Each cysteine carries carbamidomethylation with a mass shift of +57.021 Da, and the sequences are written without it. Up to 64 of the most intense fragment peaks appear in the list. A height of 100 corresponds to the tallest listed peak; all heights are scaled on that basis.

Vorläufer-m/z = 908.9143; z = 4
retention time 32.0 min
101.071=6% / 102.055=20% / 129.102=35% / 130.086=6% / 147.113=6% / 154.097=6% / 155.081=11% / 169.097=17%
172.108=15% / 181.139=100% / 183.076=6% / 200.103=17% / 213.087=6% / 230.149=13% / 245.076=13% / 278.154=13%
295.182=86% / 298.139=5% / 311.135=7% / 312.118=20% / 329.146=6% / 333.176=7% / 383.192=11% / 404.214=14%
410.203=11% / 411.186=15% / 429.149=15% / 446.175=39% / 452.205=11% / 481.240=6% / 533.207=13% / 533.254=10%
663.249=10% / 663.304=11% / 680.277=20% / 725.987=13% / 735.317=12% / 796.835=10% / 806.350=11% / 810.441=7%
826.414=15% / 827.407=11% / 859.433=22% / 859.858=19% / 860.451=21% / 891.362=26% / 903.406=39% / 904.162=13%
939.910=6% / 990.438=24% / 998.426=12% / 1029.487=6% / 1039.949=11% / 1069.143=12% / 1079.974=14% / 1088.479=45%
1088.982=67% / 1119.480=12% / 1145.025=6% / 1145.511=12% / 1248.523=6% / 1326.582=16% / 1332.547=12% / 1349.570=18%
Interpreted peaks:
147.113 y1
333.176 y3
404.214 y4
533.254 y5
735.317 y7
806.350 y8
903.406 y9
452.205 y9++
990.438 y10
1119.480 y11
1248.523 y12
1349.570 y13
939.910 y18++
1039.949 y20++
1088.479 y21++
725.987 y21+++
1145.025 y22++
200.103 b2
329.146 b3
129.102 y1-H2O
130.086 y1-NH3
1332.547 y13-NH3
1079.974 y21-NH3++
183.076 b2-NH3
311.135 b3-H2O
312.118 b3-NH3
410.203 b4-H2O
411.186 b4-NH3
481.240 b5-H2O
1326.582 b12-NH3
663.304 b12-H2O++
101.071 a1
172.108 a2
904.162 parent-H2O++++
298.139 PAE internal
102.055 imm(E)
1088.982 y21++ iso1
Candidate: QAEVANQETKEDLPAENGETKTEESPASDEAGEK with an M+1 precursor [0.85]; or another sequence or form [0.15]
Calculated mass: 3630.6293 Da
Backbone bonds with an ion: 17 of 33
Taxon: Homo sapiens
Measured neutral mass: 3631.628 Da (M+1 peak)
Order taken from the database: Q1-A2, V4-D12, A15-E16, N17-K21, S28-D29, G32-E33

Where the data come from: The sample material stems from Homo sapiens. Experimental condition: material: T lymphocyte nuclei; extract: TiO2 phosphopeptide enrichment; silac mix: resting vs IL-2 stimulated 5 min. Proteins were cut into peptides with trypsin. Fragmentation used: HCD.